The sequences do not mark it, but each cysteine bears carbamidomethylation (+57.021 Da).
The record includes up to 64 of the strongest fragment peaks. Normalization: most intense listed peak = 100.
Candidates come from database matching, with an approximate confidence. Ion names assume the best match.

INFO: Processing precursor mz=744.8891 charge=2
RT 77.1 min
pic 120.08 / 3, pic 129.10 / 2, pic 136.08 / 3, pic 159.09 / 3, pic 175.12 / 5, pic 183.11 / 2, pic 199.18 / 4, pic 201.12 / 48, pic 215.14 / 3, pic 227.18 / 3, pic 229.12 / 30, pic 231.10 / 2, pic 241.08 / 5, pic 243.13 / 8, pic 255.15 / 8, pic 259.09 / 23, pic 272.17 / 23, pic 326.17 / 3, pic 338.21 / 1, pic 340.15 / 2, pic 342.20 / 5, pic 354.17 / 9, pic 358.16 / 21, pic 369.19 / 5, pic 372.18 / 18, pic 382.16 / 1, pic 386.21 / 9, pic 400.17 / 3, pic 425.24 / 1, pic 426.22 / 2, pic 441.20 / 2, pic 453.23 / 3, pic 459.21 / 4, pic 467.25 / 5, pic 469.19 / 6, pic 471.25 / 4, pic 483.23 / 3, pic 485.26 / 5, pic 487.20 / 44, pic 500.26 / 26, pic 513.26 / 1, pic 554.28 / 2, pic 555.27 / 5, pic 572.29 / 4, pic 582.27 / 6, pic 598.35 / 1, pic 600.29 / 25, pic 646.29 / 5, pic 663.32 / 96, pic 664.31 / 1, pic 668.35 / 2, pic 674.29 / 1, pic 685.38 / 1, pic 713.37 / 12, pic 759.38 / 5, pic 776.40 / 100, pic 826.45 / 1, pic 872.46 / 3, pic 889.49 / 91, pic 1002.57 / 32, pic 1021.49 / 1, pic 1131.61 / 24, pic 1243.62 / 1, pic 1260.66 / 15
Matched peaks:
136.08: Imm-Y
175.12: y1
199.18: internal LL-CO
201.12: a2
215.14: internal IE-CO
227.18: internal LL
229.12: b2
231.10: internal EE-CO
241.08: internal EE-H2O
243.13: internal IE
255.15: y2-NH3
259.09: internal EE
272.17: y2
340.15: b3-H2O
354.17: internal IEE-H2O
358.16: b3
369.19: y3-NH3
372.18: internal IEE
386.21: y3
459.21: a4
469.19: b4-H2O
483.23: y4-NH3
485.26: internal IEEL
487.20: b4
500.26: y4
572.29: a5
582.27: b5-H2O
600.29: b5
646.29: y5-NH3
663.32: y5
685.38: a6
713.37: b6
759.38: y6-NH3
776.40: y6
826.45: b7
872.46: y7-NH3
889.49: y7
1002.57: y8
1131.61: y9
1243.62: y10-NH3
1260.66: y10
Potential peptides:
1) DIEELLLYNNPR | 0.99
Chemical formula: C66H105N17O22; Calculated mass: 1487.7620 Da; Precursor error: +1.1 ppm; Bonds covered: 10 of 11; Protein: UNC-45/Cro1/She4 central domain-containing protein (SMACR_08804, A0A8S8ZGG1); Protein positions: 547-558; Organism: Sordaria macrospora; Order not shown by the fragments: D1-I2

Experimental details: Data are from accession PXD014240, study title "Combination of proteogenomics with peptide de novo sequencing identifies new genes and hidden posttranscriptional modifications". Species sampled: Sordaria macrospora. Proteins were digested with trypsin.